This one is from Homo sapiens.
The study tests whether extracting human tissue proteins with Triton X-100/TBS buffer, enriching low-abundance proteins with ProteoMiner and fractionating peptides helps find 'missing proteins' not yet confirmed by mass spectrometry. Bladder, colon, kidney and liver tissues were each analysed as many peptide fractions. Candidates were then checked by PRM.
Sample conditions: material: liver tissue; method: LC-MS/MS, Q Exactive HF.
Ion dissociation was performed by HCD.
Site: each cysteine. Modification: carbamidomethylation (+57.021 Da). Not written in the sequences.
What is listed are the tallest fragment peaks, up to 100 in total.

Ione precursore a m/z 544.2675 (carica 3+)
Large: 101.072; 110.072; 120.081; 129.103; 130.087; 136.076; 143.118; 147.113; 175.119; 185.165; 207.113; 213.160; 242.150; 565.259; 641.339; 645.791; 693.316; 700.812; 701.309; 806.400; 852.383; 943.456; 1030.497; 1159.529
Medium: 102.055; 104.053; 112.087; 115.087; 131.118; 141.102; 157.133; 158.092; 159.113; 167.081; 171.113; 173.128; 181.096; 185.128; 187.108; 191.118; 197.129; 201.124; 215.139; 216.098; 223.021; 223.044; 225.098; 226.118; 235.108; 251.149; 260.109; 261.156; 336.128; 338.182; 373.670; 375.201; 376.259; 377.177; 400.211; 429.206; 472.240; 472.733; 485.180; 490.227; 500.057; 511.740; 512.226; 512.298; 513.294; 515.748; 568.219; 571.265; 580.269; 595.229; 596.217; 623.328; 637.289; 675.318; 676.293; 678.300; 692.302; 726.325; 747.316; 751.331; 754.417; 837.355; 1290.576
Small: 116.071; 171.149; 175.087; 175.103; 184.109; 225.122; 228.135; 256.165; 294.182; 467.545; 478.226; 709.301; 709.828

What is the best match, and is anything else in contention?
VLQMESHIQSTSDR (99%)

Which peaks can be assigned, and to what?
* 175.119 = y1
* 377.177 = y3
* 478.226 = y4
* 565.259 = y5
* 693.316 = y6
* 806.400 = y7
* 943.456 = y8
* 472.240 = y8^2
* 1030.497 = y9
* 515.748 = y9^2
* 1159.529 = y10
* 580.269 = y10^2
* 1290.576 = y11
* 645.791 = y11^2
* 709.828 = y12^2
* 213.160 = b2
* 158.092 = y1-17
* 676.293 = y6-17
* 571.265 = y10-18^2
* 700.812 = y12-18^2
* 701.309 = y12-17^2
* 185.165 = a2
* 216.098 = QS internal
* 225.098 = SH internal
* 242.150 = LQ internal
* 251.149 = HI internal
* 260.109 = QM internal
* 338.182 = SHI internal
* 485.180 = MESH internal
* 101.072 = imm Q
* 102.055 = imm E
* 104.053 = imm M
* 110.072 = imm H
* 112.087 = imm R-17

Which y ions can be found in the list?
y1, y3, y4, y5, y6, y7, y8, y9, y10, y11 and y12.